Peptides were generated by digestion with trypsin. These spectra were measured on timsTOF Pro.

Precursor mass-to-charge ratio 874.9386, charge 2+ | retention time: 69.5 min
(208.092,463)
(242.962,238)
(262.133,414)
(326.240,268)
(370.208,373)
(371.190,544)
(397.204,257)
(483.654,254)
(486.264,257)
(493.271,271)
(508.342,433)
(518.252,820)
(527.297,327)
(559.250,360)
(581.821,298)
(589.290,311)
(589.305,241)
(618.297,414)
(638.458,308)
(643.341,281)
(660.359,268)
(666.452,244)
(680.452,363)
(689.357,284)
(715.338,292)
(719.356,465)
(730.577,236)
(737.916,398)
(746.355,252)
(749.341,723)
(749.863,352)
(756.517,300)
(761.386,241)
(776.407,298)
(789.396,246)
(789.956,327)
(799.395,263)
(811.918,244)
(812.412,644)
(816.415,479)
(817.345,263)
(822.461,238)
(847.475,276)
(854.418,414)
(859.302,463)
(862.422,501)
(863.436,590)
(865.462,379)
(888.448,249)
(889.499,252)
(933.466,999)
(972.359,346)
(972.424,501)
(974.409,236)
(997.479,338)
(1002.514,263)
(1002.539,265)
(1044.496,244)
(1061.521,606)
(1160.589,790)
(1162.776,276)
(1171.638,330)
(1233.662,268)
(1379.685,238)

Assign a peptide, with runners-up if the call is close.
LQEFAVQALMNLEDK (almost certain)

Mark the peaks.
933.47 is y8 | 518.25 is b4 | 1160.59 is y10 | 749.34 is y6 | 1061.52 is y9 | 371.19 is b3 | 862.42 is y7 | 816.42 is b7 | 262.13 is y2 | 618.30 is y5 | 799.40 is b7-NH3 | 1044.50 is y9-NH3 | 589.31 is b5

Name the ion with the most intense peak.
The ion y8 gives the peak at m/z 933.466; it corresponds to the last 8 residues (ALMNLEDK), charge 1+.

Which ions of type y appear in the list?
y2, y5, y6, y7, y8, y9 and y10.

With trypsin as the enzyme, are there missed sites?
Missed cleavages: none.

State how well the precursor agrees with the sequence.
From the calculated m/z, 874.9480, an error of -10.8 ppm follows.